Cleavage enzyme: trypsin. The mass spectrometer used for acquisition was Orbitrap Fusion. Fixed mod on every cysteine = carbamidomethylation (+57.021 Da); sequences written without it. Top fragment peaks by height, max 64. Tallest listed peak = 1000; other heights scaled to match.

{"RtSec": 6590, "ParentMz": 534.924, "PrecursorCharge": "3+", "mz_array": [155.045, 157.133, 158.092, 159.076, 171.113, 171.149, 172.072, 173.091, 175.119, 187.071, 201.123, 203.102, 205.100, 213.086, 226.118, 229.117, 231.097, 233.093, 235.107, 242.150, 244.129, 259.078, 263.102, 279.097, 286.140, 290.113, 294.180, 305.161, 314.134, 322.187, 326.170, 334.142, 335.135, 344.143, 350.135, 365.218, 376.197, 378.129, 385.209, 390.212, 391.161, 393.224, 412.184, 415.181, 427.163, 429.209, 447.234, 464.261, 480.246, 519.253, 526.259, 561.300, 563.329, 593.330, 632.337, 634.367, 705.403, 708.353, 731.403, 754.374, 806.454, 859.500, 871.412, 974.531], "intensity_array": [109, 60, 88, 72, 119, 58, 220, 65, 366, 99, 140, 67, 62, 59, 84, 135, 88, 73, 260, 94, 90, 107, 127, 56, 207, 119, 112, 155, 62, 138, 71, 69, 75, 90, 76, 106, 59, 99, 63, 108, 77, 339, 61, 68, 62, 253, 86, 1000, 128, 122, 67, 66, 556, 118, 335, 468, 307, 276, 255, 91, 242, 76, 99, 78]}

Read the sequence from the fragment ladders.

The precursor, m/z 534.924 with charge state 3+, has neutral mass 1601.750 Da.

The y ions, taken from the C-terminus, build up from water plus a proton (19.018):
y1 175.119: +156.101 = R
y2 322.187: +147.068 = F
y3 393.224: +71.037 = A
y4 464.261: +71.037 = A
y5 563.329: +99.068 = V
y6 634.367: +71.038 = A
y7 705.403: +71.036 = A
y8 806.454: +101.051 = T
The last y ion falls 796.30 short of MH+, which corresponds to a gap that this step does not resolve

Start at 1.007 (a proton) and follow the b series from the N-terminus:
b2 172.072: +171.065 = maybe G + N; order not shown
b3 335.135: +163.063 = Y

Joining the ladders at b 335.135 and y 806.454: 462.18 = a gap that this step does not resolve

Result: [gap 171.065]Y[gap 462.18]TAAVAAFR, incomplete where a mass is shown.

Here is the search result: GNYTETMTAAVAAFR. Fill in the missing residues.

171.065: GN, 171.064 by calculation
462.18: TETM, 462.178 by calculation
Peptide mass: 1601.751 Da (calculated).

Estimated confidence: 99%
Labelled peaks:
b_2-NH3: 155.045
y_1-NH3: 158.092
int AV: 171.113
b_2: 172.072
int TA: 173.091
y_1: 175.119
int TE-CO: 203.102
int TM-CO: 205.100
int TE-H2O: 213.086
int TAA-H2O: 226.118
int TE: 231.097
int TM: 233.093
int AAV: 242.150
int TAA: 244.129
y_2-NH3: 305.161
y_2: 322.187
int TMT: 334.142
b_3: 335.135
y_3-NH3: 376.197
y_3: 393.224
y_4-NH3: 447.234
y_4: 464.261
y_5: 563.329
y_6: 634.367
y_7: 705.403
y_8: 806.454
Likely co-fragmented peptide: KNDAPLDFDFDKVLEQSR (4+), giving y_3 390.212, b_4 429.209, y_4 519.253, b_5 526.259, y_5 632.337, y_6 731.403, b_7 754.374, y_7 859.500, y_8 974.531